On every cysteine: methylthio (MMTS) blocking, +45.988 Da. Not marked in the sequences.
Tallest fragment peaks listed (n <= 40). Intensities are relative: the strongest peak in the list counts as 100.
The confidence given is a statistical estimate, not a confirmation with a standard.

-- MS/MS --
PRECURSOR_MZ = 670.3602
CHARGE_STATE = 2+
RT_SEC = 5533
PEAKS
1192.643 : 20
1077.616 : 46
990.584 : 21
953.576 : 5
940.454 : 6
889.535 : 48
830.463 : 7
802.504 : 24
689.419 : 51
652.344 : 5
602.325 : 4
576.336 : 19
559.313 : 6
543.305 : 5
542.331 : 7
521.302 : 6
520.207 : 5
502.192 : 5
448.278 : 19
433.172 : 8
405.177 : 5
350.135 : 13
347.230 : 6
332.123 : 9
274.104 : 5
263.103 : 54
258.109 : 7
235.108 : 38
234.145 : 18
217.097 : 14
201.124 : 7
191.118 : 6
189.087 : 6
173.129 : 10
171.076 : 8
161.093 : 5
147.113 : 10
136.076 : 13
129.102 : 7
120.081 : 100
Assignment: FDSTSILQTLSK - 0.99
PTMs: none
Calculated mass: 1338.7031 Da
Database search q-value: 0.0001
Measured neutral mass: 1338.706 Da
Residues whose order the peaks leave open: none
Peak labels: [(120.081, "Imm-F"), (263.103, "b2+"), (689.419, "y6+"), (889.535, "y8+"), (1077.616, "y10+"), (235.108, "a2+"), (802.504, "y7+"), (990.584, "y9+"), (1192.643, "y11+"), (576.336, "y5+"), (448.278, "y4+"), (234.145, "y2+"), (350.135, "b3+"), (173.129, "int. SI-CO"), (147.113, "y1+"), (332.123, "b3-H2O+"), (433.172, "b4-H2O+"), (171.076, "int. ST-H2O"), (129.102, "y1-H2O+"), (201.124, "int. SI"), (347.230, "y3+"), (559.313, "y5-NH3+"), (189.087, "int. ST"), (161.093, "int. ST-CO"), (520.207, "b5-H2O+")]

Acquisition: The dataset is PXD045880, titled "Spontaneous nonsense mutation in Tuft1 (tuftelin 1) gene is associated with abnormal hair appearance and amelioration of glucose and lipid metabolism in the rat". Sample species: Rattus norvegicus. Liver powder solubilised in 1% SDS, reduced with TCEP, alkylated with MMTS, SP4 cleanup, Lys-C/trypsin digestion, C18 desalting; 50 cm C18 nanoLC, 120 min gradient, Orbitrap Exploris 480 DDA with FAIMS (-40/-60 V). Experimental condition: strain: BXH6 recombinant inbred; material: liver; genotype: Tuft1 nonsense mutant. Proteolysis was carried out with trypsin. Tandem mass spectra were obtained on Orbitrap Exploris 480 by means of HCD fragmentation.